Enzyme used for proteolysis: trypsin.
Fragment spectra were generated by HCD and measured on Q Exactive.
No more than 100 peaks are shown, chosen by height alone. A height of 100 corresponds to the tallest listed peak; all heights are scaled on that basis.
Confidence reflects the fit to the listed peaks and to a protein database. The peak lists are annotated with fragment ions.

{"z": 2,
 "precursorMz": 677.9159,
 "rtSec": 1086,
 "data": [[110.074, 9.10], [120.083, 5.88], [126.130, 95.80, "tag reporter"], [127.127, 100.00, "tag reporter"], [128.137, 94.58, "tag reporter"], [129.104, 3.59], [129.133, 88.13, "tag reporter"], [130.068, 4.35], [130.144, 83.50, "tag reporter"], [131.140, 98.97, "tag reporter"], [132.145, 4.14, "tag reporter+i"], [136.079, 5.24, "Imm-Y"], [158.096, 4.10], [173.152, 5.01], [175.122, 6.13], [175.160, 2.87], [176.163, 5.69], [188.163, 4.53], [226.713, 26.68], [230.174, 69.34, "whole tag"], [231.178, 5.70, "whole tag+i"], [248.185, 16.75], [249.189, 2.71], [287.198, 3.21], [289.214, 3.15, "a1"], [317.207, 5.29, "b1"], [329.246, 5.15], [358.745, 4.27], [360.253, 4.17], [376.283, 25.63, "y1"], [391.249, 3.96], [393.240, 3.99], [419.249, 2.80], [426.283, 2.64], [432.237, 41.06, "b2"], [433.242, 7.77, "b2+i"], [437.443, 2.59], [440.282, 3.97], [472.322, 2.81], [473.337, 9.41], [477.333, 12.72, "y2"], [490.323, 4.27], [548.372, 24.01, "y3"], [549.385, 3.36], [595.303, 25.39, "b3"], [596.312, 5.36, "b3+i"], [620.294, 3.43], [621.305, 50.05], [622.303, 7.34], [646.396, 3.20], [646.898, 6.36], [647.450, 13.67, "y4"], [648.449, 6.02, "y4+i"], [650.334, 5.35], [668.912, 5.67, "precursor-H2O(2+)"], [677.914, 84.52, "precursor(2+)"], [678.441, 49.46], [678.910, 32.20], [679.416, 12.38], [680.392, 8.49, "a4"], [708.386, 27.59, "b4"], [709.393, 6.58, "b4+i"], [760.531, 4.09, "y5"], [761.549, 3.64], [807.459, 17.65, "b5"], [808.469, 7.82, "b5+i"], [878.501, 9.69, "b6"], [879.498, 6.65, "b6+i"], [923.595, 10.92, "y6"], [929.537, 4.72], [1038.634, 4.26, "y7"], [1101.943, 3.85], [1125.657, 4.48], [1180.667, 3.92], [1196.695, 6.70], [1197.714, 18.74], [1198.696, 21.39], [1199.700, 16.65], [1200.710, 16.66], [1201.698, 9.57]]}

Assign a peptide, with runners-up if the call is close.
(+229.16)-SDYIVATK(+229.16)
Probability: 99%

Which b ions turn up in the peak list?
b1, b2, b3, b4, b5 and b6.

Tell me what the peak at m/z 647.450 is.
For m/z 647.450, the assignment is y4: the last 4 residues (VATK), charge 1+.

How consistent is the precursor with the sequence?
Using the theoretical m/z of 677.9028, one obtains an error of +19.4 ppm.

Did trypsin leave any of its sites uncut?
Missed sites: 0.